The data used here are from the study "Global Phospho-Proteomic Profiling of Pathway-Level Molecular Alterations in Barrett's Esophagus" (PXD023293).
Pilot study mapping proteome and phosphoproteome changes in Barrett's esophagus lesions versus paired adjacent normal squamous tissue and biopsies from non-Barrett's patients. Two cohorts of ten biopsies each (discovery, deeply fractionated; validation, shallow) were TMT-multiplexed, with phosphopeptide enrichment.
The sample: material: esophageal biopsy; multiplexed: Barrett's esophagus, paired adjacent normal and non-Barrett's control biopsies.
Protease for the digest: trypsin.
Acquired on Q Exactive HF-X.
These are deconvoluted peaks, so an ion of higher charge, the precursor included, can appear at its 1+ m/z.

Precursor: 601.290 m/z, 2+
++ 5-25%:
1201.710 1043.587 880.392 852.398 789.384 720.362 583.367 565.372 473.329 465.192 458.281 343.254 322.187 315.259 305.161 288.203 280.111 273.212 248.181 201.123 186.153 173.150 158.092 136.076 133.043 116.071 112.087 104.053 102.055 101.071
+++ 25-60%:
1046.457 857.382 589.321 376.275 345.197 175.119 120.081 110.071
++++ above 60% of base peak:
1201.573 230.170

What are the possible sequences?
[+229.1629]-DLMMC[+57.0215]FR, 99%

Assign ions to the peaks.
104.053 = imm(M), 112.087 = imm(R-NH3), 120.081 = imm(F), 133.043 = imm(C(cam)), 158.092 = y1-NH3+, 175.119 = y1+, 230.170 = whole tag, 305.161 = y2-NH3+, 322.187 = y2+, 345.197 = b1+, 458.281 = b2+, 465.192 = y3-NH3+, 589.321 = b3+, 720.362 = b4+, 852.398 = a5+, 857.382 = y6+, 880.392 = b5+, 1201.573 = parent+

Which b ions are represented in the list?
b1, b2, b3, b4 and b5.

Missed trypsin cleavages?
No site was missed.

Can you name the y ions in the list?
y1, y2 and y6.

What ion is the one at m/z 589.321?
The m/z 589.321 peak is b3+, meaning the first 3 residues (DLM), charge 1+.